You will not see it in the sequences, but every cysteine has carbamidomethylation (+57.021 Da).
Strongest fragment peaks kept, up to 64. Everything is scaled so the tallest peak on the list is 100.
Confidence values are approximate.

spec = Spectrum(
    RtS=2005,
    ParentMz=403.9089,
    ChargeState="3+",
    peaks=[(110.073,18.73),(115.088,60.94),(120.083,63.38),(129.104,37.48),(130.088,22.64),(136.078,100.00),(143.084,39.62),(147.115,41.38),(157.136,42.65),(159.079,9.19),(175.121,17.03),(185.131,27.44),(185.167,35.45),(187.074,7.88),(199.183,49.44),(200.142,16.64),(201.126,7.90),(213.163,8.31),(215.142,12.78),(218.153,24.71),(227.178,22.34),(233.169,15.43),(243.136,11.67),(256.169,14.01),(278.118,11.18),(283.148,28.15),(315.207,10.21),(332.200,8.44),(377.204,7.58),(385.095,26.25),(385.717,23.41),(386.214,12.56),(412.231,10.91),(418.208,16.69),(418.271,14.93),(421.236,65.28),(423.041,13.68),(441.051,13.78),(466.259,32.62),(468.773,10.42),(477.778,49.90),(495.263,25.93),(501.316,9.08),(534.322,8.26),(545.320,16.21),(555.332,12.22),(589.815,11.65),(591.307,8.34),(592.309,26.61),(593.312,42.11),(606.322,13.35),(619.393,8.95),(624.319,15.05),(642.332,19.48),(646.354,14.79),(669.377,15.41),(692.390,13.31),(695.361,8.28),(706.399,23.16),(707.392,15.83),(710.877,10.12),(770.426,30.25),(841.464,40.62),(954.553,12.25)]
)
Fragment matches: y1+ +K 147.115 | y2+ +A 218.153 | y4+ +SL 418.271 | y5+ +H 555.332 | y6+ +N 669.377 | y7+ +T 770.426 | y7++ 385.717 | y8+ +A 841.464 | y8++ 421.236 | y9+ +L 954.553 | y9++ 477.778 | y10++ +I 534.322 | b2+ +AA 143.084 | b3+ +I 256.169 | y1-H2O+ 129.104 | y1-NH3+ 130.088 | y2-H2O+ 200.142 | y2-NH3+ 201.126 | y7-NH3++ 377.204 | y8-H2O++ 412.231 | y9-H2O++ 468.773 | a2+ 115.088 | immonium H 110.073
Best candidate: AAILATNHSLAK
Chance of being right: 0.99
Mods: none; Formula: C53H92N16O16; Monoisotopic mass: 1208.6877 Da; Explained intensity: 40%; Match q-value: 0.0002; Source protein: P-type Ca(2+) transporter (RAK27_10050, A0AAW9K9P9); Protein positions: 470-481; Protein's organism: Carnobacterium maltaromaticum; Neutral mass: 1208.705 Da; Residues whose order the peaks leave open: S9-L10

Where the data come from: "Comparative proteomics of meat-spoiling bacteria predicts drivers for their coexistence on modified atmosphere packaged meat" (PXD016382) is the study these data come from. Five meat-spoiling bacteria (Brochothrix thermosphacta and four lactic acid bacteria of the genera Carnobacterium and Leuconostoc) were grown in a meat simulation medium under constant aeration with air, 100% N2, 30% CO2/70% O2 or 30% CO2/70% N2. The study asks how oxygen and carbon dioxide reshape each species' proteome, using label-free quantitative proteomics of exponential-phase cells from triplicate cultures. Digestion: trypsin. Data were collected with HCD fragmentation on Q Exactive HF-X.